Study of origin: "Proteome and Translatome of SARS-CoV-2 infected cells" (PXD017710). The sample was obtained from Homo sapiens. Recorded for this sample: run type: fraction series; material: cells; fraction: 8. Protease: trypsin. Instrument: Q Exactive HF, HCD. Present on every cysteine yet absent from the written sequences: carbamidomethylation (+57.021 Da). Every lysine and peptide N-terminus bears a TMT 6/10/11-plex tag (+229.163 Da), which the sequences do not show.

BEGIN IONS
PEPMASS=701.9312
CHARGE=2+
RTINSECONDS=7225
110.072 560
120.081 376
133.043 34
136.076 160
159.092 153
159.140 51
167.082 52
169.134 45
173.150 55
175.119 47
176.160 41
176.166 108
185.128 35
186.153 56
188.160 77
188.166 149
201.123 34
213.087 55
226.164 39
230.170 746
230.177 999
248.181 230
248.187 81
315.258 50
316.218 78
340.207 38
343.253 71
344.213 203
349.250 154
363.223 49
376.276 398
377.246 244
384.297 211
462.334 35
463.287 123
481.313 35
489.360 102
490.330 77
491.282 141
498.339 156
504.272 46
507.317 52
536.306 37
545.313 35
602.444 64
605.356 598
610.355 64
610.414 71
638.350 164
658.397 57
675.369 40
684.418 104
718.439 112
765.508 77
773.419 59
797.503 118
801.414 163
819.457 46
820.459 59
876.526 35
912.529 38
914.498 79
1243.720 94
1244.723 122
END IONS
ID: NFFYLIK (prob. 99%)
Modifications: only the fixed ones; Molecular formula: C65[13C]8H109N11[15N]2O14; Monoisotopic mass: 1401.8426 Da; Precursor mass error: +3.7 ppm; Matched intensity: 35%; Backbone bonds with an ion: 6 of 6; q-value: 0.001; From protein: Phosphatidylinositol 4-phosphate 3-kinase C2 domain-containing subunit alpha (PIK3C2A, O00443); Position in protein: 734-740; Organism: Homo sapiens
Fragment ions:
- F immonium, 120.081
- Y immonium, 136.076
- intact tag, 230.170
- a1, 316.218
- b1, 344.213
- y1, 376.276
- a2, 463.287
- y2, 489.360
- b2, 491.282
- y3, 602.444
- a3, 610.355
- b3, 638.350
- y4, 765.508
- a4, 773.419
- b4, 801.414
- b5, 914.498